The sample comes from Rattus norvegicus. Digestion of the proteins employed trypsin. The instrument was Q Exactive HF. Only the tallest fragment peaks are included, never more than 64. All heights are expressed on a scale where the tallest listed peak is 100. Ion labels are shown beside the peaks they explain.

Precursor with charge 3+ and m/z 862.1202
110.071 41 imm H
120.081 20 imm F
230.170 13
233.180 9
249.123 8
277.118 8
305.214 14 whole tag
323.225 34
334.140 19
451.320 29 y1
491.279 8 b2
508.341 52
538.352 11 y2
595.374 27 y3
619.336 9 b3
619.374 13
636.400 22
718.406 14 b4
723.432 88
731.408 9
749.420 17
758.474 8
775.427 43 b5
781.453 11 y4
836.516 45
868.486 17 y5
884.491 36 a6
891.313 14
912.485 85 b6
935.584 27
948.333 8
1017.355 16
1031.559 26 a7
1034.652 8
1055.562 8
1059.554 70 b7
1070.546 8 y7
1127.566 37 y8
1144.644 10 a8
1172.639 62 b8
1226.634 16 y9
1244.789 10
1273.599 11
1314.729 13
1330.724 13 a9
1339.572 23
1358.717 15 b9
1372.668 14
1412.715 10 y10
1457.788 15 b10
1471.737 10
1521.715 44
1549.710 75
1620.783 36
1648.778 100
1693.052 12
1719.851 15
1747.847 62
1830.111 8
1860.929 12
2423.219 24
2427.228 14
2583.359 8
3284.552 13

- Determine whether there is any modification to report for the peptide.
  Yes, report a TMTpro tag on the N-terminus and a TMTpro tag on K18.

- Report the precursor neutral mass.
  First m/z − 1.00728, then × 3: 2583.339 Da.

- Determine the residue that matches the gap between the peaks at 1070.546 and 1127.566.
  Peak-to-peak difference 57.020; matches glycine (G), residue mass 57.021.

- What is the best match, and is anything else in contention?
  (+304.21)-ADQVGHFLWVGSDSWGSK(+304.21)
Est. probability: 99%

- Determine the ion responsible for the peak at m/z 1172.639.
  mz=1172.639; ion=b8; description=the first 8 residues (ADQVGHFL), charge 1+